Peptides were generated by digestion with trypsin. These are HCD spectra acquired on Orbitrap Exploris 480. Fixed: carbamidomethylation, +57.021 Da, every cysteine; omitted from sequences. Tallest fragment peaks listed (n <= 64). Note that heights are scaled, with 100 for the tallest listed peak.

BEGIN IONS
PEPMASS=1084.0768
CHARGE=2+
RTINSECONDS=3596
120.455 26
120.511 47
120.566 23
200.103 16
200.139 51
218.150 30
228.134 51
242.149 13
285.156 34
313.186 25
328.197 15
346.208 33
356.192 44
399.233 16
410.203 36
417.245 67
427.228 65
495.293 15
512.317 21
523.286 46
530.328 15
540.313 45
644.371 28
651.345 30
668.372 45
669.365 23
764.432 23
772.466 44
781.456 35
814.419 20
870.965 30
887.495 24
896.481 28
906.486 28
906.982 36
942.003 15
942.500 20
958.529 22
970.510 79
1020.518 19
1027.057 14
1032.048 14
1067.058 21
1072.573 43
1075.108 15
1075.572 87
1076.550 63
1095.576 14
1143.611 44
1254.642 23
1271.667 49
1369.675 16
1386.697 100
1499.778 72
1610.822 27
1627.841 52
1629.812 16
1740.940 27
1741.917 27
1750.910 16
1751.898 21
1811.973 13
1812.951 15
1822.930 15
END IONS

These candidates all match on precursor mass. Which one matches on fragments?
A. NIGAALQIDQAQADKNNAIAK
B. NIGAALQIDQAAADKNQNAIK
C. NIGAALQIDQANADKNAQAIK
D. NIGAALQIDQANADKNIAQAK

(D)
b and y ions with a match: 24 for A, 23 for B, 28 for C and 31 for D.

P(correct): 99%
Marked peaks:
internal QA 200.10
a_2 200.14
y_2 218.15
b_2 228.13
internal LQ 242.15
b_3 285.16
internal ALQ 313.19
y_3-18 328.20
y_3 346.21
b_4 356.19
y_4-18 399.23
b_5-17 410.20
y_4 417.25
b_5 427.23
a_6 512.32
b_6-17 523.29
y_5 530.33
b_6 540.31
y_6 644.37
b_7-17 651.35
b_7 668.37
b_8-17 764.43
y_7 772.47
b_8 781.46
y_15^2 814.42
y_16^2 870.97
y_8 887.50
b_9 896.48
y_17^2 906.49
y_17^2 M+1 906.98
y_18^2 942.00
y_18^2 M+1 942.50
y_9 958.53
y_19^2 970.51
y_20^2 1027.06
y_10 1072.57
b_11 1095.58
y_11 1143.61
y_12-17 1254.64
y_12 1271.67
y_13-17 1369.68
y_13 1386.70
y_14 1499.78
y_15-17 1610.82
y_15 1627.84
b_17 1750.91
y_17 1811.97